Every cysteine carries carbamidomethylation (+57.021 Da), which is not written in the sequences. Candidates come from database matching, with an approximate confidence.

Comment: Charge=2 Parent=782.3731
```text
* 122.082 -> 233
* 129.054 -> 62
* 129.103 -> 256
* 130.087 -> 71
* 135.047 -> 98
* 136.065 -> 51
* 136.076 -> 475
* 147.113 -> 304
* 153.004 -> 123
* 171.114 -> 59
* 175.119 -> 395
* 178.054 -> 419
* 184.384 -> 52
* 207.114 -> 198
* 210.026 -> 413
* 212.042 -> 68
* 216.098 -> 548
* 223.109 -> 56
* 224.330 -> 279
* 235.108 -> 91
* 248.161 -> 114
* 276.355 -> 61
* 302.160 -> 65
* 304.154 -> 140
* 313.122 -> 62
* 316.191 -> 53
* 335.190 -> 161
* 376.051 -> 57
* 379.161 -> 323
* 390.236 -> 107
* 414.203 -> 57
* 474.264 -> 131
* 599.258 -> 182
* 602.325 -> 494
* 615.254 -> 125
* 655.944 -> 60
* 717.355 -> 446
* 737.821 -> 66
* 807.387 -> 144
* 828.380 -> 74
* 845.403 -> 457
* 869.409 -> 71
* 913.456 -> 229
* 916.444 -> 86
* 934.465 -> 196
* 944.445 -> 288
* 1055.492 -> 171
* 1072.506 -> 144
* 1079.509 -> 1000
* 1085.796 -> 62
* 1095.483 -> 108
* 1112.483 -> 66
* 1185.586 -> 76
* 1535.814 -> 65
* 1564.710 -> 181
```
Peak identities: 147.113 y1 +K; 248.161 y2 +T; 335.190 y3 +S; 807.387 y8; 944.445 y9 +H; 1072.506 y10 +Q; 1185.586 y11 +I; 216.098 b2 +TN; 379.161 b3 +Y; 129.103 y1-H2O; 130.087 y1-NH3; 1112.483 b10-H2O; 136.076 Imm-Y
Interpretation: TNYIQHDNGSVSTK
Estimated probability: 99%
Mods: none
Theoretical neutral mass: 1562.7325 Da
Mass error: -0.5 ppm
Backbone bonds with an ion: 8 of 13
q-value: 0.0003
Protein: Mitochondrial chaperone BCS1 (BCS1, P32839)
Protein's organism: Saccharomyces cerevisiae
Precursor neutral mass: 1562.732 Da
Stretches of unproven order: T1-N2, D7-V11

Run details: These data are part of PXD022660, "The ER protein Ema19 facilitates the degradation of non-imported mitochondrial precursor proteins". The study covers Chlamydomonas reinhardtii and Saccharomyces cerevisiae. Cleavage enzyme: trypsin. The mass spectrometer used for acquisition was Q Exactive HF. Fragment peaks have been charge-reduced to 1+ wherever their charge could be determined.